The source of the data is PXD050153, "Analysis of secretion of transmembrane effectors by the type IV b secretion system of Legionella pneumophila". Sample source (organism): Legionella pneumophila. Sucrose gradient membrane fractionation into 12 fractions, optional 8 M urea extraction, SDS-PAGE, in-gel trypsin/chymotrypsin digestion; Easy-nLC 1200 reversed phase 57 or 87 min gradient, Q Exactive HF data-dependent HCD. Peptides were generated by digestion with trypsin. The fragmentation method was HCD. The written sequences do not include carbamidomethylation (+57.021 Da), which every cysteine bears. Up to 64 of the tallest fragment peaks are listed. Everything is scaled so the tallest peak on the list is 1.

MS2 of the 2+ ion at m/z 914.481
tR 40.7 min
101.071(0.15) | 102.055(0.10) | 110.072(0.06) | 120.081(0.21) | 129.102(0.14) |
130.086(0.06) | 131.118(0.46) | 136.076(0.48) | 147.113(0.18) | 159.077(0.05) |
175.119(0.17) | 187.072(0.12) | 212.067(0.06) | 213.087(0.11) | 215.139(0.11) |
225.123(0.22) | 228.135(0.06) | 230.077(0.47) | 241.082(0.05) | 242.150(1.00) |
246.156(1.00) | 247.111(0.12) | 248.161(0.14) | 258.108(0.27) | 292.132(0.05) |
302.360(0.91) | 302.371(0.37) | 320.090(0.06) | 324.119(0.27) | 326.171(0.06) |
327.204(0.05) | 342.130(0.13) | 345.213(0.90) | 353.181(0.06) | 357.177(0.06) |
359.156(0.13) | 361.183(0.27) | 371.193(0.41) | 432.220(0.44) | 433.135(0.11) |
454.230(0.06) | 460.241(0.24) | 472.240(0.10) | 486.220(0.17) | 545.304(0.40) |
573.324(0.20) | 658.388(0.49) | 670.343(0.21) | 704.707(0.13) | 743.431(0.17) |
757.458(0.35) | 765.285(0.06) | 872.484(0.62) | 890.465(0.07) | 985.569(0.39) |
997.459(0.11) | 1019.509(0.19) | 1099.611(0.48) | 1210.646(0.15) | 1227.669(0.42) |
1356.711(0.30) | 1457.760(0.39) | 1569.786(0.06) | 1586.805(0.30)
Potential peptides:
- LQETEQNLDVLLADAR (confidence 99%)
Formula: C77H130N22O29
Monoisotopic mass: 1826.9374 Da
Ions assigned: 101.071 -> Q immonium; 102.055 -> E immonium; 159.077 -> int(AD-CO); 175.119 -> y1+; 187.072 -> int(AD); 225.123 -> b2-NH3+; 228.135 -> int(NL); 242.150 -> b2+; 246.156 -> y2+; 258.108 -> int(QE); 353.181 -> b3-H2O+; 359.156 -> int(QET); 361.183 -> y3+; 371.193 -> b3+; 432.220 -> y4+; 454.230 -> b4-H2O+; 472.240 -> b4+; 545.304 -> y5+; 658.388 -> y6+; 670.343 -> y12-NH3++; 757.458 -> y7+; 872.484 -> y8+; 985.569 -> y9+; 1099.611 -> y10+; 1210.646 -> y11-NH3+; 1227.669 -> y11+; 1356.711 -> y12+; 1457.760 -> y13+; 1569.786 -> y14-NH3+; 1586.805 -> y14+
Apparently also in the isolation window: DNYGFNAATGEYGDM[Oxidation]VEM[Oxidation]GILDPTK, 3+, precursor 914.07. Ions: 147.113 -> y1+; 230.077 -> b2+; 248.161 -> y2+; 345.213 -> y3+; 460.241 -> y4+; 573.324 -> y5+; 743.431 -> y7+; 890.465 -> y8+; 1019.509 -> y9+